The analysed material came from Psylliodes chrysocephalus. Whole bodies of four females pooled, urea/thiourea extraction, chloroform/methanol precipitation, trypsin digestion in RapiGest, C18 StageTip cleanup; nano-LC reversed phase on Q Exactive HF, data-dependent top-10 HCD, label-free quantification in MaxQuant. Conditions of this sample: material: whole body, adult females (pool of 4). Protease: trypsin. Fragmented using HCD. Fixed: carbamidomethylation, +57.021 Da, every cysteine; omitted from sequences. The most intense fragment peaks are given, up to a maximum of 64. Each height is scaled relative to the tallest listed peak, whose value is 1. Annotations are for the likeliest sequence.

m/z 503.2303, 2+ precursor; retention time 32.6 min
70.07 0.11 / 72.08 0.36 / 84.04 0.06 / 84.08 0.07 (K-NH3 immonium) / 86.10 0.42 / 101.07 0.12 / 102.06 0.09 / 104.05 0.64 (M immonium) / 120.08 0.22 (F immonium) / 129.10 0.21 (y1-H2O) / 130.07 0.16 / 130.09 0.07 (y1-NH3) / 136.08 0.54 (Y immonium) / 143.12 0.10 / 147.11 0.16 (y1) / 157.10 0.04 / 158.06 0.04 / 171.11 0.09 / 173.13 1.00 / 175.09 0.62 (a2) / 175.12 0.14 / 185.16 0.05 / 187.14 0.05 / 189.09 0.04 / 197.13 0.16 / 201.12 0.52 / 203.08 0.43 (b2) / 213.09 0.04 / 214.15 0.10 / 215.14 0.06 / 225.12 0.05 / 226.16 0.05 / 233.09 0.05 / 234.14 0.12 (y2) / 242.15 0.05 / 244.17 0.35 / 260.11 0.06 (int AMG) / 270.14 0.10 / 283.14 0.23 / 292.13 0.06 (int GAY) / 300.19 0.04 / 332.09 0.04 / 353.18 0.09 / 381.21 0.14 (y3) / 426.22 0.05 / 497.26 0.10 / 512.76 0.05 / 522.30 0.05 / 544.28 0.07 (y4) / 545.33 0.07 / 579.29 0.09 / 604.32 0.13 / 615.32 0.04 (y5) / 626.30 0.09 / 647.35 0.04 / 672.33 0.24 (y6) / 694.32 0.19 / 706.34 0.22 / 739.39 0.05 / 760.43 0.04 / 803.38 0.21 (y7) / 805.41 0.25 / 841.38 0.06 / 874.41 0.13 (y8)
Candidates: {"MAMGAYFSK": "99%"}
Mods: none; Error: +0.1 ppm; Intensity explained: 39%; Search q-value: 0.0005; Protein: Ferritin (PSYICH_LOCUS2636, A0A9P0CF50); Organism: Psylliodes chrysocephalus; Neutral mass: 1004.446 Da; Termini: one end was not made by the enzyme; Residues the ladder does not order: none